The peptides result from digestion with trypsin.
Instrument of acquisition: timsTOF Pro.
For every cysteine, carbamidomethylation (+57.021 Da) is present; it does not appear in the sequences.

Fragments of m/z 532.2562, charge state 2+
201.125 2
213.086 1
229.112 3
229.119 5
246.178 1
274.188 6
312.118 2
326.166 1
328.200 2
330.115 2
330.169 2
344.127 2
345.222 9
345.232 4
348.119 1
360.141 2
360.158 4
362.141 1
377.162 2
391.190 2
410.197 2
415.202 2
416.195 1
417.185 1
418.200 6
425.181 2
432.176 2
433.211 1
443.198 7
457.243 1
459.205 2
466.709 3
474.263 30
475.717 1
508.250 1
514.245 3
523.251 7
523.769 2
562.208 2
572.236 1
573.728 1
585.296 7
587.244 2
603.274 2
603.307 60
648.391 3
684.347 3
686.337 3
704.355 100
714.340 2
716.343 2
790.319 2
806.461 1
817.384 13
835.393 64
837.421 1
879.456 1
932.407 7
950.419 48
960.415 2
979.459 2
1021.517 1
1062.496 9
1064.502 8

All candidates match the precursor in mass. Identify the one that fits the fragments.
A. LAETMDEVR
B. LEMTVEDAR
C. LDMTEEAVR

Choice C (LDMTEEAVR). Tally of matched b and y ions: 4 for A, 2 for B and 12 for C.

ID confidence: 99%
What each peak is: 201.13 (a2), 229.12 (b2), 274.19 (y2), 328.20 (y3-NH3), 345.22 (y3), 348.12 (int DMT), 360.14 (int TEE), 360.16 (b3), 418.20 (y7++), 443.20 (b4-H2O), 457.24 (y4-NH3), 466.71 (y8-H2O++), 474.26 (y4), 475.72 (y8++), 523.25 (prec-H2O++), 572.24 (b5-H2O), 585.30 (y5-H2O), 603.31 (y5), 686.34 (y6-H2O), 704.36 (y6), 790.32 (b7), 817.38 (y7-H2O), 835.39 (y7), 932.41 (y8-H2O), 950.42 (y8)